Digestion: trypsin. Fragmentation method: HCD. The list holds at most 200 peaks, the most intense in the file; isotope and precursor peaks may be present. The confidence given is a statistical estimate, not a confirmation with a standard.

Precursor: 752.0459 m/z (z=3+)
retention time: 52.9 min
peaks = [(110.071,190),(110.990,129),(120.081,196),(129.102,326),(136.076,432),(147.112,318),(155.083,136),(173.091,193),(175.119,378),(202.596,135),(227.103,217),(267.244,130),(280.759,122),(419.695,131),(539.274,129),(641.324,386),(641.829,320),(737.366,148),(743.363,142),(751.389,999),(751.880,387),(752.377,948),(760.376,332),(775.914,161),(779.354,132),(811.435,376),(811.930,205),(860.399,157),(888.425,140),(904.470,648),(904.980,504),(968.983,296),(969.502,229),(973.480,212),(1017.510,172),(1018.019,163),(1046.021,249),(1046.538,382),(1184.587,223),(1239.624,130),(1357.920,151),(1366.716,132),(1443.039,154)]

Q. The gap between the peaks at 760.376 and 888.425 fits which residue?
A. Gap of 128.049 observed, consistent with residue mass 128.059 for glutamine (Q).

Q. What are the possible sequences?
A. {"YGPEWARLPPAQQDEIIDR": 0.99}

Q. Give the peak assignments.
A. 904.47 y15++; 904.98 y15++ M+1; 136.08 imm. Y; 641.32 y11++; 175.12 y1+; 811.44 y14++; 760.38 y6+; 641.83 y11++ M+1; 968.98 y16++; 1046.02 y18++; 1184.59 y10+; 227.10 internal PE; 973.48 b8+; 811.93 y14++ M+1; 1017.51 y17++; 1018.02 y17++ M+1; 775.91 y13++; 860.40 b7+; 743.36 y6-NH3+; 888.43 y7+; 1366.72 b12+

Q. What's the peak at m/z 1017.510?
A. What appears at m/z 1017.510 is y17++, namely the last 17 residues (PEWARLPPAQQDEIIDR), charge 2+.

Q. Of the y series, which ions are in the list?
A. y1, y6, y7, y10, y11, y13, y14, y15, y16, y17 and y18.